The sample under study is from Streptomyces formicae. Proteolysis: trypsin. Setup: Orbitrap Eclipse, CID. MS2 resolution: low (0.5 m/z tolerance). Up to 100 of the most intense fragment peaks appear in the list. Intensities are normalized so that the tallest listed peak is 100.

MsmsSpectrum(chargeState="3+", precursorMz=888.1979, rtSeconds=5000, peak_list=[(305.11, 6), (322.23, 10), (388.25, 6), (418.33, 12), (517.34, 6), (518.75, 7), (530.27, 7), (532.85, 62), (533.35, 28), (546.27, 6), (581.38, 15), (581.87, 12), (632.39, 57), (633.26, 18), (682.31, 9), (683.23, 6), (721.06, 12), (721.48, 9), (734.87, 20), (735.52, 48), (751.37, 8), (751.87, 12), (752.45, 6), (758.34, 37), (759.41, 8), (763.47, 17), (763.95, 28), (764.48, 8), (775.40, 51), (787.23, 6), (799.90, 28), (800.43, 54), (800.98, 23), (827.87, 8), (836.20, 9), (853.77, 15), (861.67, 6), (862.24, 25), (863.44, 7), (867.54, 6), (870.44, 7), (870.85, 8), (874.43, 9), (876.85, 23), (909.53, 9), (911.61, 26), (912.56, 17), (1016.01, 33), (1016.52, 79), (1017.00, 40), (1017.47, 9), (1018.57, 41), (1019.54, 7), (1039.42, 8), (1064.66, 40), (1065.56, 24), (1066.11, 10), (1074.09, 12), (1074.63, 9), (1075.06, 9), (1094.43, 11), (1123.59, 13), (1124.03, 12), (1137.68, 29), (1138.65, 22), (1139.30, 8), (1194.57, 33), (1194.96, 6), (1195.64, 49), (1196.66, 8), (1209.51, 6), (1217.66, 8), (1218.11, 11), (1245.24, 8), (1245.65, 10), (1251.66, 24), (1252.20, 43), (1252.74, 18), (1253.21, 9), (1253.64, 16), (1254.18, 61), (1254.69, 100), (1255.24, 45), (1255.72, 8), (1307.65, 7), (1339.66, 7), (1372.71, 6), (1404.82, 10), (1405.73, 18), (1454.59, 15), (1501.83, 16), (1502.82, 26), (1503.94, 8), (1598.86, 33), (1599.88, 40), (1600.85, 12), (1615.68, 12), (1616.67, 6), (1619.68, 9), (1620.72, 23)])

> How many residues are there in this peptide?
Number of residues: 19.

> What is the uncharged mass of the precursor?
Result 2661.572 Da; calc: (m/z − 1.00728) × 3.

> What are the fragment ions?
y8 at 911.61 | y10 +PE at 1137.68 | y11 +G at 1194.57 | y12 +L at 1307.65 | y13 +P at 1404.82 | y14 +P at 1501.83 | y14++ at 751.87 | y15 +P at 1598.86 | y15++ at 800.43 | y16++ +K[+304.2071] at 1016.52 | y17++ +D at 1074.09 | y18++ +V at 1123.59 | b1 +[+304.2071]-L at 418.33 | b2 +V at 517.34 | b3 +D at 632.39 | b4 +K[+304.2071] at 1064.66 | b4++ at 532.85 | b5++ +P at 581.38 | b8++ +PPL at 734.87 | b9++ +G at 763.95 | b11++ +PE at 876.85 | b14++ +PEV at 1039.42 | b15++ +A at 1074.63 | b17++ +QL at 1195.64 | b11-H2O++ at 867.54 | b15-NH3++ or b15-H2O++ at 1066.11 | b3 M+1 at 633.26 | y8 M+1 at 912.56 | b4 M+1 at 1065.56 | y15 M+1 at 1599.88

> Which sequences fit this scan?
1) [+304.2071]-LVDK[+304.2071]PPPLGPEPEVAQLVR - confident

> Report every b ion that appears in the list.
b1, b2, b3, b4, b5, b8, b9, b11, b14, b15 and b17.